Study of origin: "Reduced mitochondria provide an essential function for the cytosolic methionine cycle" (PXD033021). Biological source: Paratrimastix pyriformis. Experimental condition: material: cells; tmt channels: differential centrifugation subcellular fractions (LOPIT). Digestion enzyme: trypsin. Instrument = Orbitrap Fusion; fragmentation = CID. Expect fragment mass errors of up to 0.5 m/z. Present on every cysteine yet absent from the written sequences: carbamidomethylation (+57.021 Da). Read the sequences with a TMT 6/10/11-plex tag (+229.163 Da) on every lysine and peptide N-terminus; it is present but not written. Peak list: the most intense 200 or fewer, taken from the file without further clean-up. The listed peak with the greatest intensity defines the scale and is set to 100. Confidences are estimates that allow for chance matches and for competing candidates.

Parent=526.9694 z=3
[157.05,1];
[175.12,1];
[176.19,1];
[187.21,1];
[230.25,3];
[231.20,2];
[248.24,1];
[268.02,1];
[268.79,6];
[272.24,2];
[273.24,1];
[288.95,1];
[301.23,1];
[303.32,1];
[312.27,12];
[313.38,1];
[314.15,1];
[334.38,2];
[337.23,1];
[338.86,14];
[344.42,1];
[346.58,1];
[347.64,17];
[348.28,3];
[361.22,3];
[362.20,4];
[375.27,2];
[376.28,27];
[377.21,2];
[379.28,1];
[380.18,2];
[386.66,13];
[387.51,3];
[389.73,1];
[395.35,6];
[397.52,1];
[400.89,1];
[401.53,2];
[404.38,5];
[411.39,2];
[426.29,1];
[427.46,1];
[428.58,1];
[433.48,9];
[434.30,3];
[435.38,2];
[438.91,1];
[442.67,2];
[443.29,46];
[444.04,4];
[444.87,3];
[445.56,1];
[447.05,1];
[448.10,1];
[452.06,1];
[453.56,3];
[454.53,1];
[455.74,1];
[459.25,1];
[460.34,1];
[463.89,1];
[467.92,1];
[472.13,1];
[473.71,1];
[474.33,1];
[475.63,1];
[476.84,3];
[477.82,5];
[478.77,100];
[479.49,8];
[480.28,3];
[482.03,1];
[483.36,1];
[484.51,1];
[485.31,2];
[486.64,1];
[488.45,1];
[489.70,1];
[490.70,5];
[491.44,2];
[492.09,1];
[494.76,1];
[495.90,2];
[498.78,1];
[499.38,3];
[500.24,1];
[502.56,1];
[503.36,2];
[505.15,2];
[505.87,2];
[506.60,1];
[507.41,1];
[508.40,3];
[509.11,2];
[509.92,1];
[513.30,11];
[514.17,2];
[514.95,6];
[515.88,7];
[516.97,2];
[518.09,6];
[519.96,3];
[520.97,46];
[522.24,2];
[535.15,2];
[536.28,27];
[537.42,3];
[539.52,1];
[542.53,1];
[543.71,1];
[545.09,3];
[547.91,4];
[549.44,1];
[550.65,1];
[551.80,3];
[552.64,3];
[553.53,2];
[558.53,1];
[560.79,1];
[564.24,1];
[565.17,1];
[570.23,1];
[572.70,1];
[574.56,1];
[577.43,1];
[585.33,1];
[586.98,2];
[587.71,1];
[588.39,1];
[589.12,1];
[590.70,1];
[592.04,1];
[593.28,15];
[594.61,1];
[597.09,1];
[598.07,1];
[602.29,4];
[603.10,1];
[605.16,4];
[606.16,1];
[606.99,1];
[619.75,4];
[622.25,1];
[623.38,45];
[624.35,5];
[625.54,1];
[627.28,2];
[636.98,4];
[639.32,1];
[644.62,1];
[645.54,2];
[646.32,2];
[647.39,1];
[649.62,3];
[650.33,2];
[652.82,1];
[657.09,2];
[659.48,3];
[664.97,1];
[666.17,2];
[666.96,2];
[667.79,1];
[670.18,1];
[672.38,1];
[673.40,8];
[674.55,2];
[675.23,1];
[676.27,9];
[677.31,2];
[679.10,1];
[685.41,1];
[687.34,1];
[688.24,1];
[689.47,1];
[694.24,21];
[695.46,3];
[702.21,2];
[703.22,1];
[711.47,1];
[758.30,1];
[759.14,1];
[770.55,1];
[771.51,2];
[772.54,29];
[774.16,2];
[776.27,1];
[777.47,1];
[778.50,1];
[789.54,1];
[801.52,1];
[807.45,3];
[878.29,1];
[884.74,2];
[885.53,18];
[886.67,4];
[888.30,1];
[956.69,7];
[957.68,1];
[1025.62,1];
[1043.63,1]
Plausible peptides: {"SQLDVIASCK": 0.99}
Modifications: only the fixed ones | Molecular formula: C62[13C]8H121N15[15N]2O21S | Calculated monoisotopic mass: 1577.8853 Da | Backbone bonds with an ion: 6 of 9 | Protein match: WASH complex subunit 4 (PAPYR_618, A0ABQ8UUT7) | Organism: Paratrimastix pyriformis
Interpreted peaks:
- y(1), 376.28
- y(2), 536.28
- y(3), 623.38
- y(3)++, 312.27
- y(4), 694.24
- y(4)++, 347.64
- y(5), 807.45
- y(5)++, 404.38
- b(4), 673.40
- b(5), 772.54
- b(5)++, 386.66
- b(6), 885.53
- b(6)++, 443.29
- b(7), 956.69
- b(7)++, 478.77
- b(9)++, 602.29
- b(8)-H2O++, 513.30
- b(9)-H2O++, 593.28
- precursor-H2O+++, 520.97
- y(1) iso1, 377.21
- y(2) iso1, 537.42
- y(3) iso1, 624.35
- b(4) iso1, 674.55
- b(6) iso1, 886.67
- b(7) iso1, 957.68